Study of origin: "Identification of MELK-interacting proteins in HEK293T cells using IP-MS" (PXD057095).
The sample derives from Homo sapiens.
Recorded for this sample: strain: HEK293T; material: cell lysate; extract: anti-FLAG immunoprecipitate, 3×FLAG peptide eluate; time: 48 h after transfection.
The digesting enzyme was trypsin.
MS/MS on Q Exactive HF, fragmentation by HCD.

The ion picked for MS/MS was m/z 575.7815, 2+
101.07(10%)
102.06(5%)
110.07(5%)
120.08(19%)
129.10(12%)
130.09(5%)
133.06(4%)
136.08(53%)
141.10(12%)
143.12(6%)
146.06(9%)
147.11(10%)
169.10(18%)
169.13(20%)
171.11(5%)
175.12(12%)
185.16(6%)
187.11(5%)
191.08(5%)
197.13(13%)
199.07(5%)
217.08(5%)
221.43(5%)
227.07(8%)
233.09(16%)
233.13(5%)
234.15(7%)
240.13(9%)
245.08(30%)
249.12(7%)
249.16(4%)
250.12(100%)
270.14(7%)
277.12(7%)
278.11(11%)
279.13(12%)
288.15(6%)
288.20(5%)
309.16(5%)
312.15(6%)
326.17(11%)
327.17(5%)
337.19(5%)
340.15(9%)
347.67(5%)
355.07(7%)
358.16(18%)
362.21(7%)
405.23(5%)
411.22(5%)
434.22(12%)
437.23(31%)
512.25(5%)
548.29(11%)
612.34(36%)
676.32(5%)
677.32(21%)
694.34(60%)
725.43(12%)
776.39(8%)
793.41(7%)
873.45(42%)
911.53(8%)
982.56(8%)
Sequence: EDLVPYTGEK, high, 90%
Monoisotopic mass: 1149.5554 Da
Bond coverage: 5 of 9
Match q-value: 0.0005
Organism: Homo sapiens
Order taken from the database: E1-D2, P5-Y6, T7-E9
Ions assigned:
147.11 y(1)
434.22 y(4)
694.34 y(6)
347.67 y(6)++
793.41 y(7)
245.08 b(2)
358.16 b(3)
129.10 y(1)-H2O
130.09 y(1)-NH3
227.07 b(2)-H2O
340.15 b(3)-H2O
102.06 a(1)
217.08 a(2)
136.08 immonium Y